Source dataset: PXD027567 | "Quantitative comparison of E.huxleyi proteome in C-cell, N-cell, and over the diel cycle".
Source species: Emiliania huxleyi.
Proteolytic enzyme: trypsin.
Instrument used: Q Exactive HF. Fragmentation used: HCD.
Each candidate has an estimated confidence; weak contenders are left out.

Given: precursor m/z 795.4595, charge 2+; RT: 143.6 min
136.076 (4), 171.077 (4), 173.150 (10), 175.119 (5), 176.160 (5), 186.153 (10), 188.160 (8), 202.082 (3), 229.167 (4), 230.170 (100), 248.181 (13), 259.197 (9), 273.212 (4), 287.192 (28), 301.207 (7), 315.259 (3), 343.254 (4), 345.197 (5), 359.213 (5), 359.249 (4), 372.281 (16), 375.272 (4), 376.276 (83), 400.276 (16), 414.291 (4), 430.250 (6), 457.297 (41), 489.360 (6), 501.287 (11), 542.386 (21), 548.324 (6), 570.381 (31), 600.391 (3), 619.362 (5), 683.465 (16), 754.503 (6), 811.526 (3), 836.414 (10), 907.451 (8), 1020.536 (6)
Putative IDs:
1. (+229.16)-GLGILAGC(+57.02)AGDK(+229.16) (confidence 99%)
Modified residues: a TMT 6/10/11-plex tag on the N-terminus, carbamidomethylation on C8 and a TMT 6/10/11-plex tag on K12
Calculated mass: 1588.9013 Da
Precursor error: +2.0 ppm
Measured neutral mass: 1588.904 Da
What each peak is:
230.170 cleaved tag
259.197 a1
287.192 b1
359.249 y1-NH3
372.281 a2
376.276 y1
400.276 b2
457.297 b3
542.386 a4
548.324 y3
570.381 b4
619.362 y4
683.465 b5
754.503 b6
811.526 b7
836.414 y6
907.451 y7
1020.536 y8